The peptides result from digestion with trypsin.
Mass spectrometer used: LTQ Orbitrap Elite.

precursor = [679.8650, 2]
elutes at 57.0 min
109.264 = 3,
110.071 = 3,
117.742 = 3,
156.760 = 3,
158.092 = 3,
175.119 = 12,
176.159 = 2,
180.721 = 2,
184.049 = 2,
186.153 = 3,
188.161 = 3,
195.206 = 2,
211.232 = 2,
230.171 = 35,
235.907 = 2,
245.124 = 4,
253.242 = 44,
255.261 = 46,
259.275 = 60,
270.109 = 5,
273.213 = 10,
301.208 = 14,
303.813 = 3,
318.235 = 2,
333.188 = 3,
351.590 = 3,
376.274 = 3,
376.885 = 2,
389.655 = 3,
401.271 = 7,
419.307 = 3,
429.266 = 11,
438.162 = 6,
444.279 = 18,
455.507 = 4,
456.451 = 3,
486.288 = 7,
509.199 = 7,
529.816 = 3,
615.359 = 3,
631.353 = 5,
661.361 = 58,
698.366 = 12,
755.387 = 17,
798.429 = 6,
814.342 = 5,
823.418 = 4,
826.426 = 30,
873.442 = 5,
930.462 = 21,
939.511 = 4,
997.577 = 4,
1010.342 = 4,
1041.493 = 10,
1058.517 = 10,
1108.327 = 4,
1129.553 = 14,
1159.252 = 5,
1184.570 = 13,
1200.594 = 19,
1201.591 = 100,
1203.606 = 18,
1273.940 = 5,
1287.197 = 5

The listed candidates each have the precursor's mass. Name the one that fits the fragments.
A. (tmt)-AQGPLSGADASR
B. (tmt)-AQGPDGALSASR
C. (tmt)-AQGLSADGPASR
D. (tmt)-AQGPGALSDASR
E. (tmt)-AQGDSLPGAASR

It is B, (tmt)-AQGPDGALSASR. Matching b and y ions: 8 for A, 13 for B, 8 for C, 8 for D and 8 for E.

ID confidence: 0.99
Fragment assignments:
y1	175.119
y3	333.188
y7	661.361
y9	873.442
y10	930.462
y11	1058.517
b1	301.208
b2	429.266
b3	486.288
b5	698.366
b6	755.387
b7	826.426
b8	939.511
y1-17	158.092
y2-17	245.124
y11-17	1041.493
a1	273.213
a2	401.271
a7	798.429
GPD internal	270.109
cleaved tag	230.171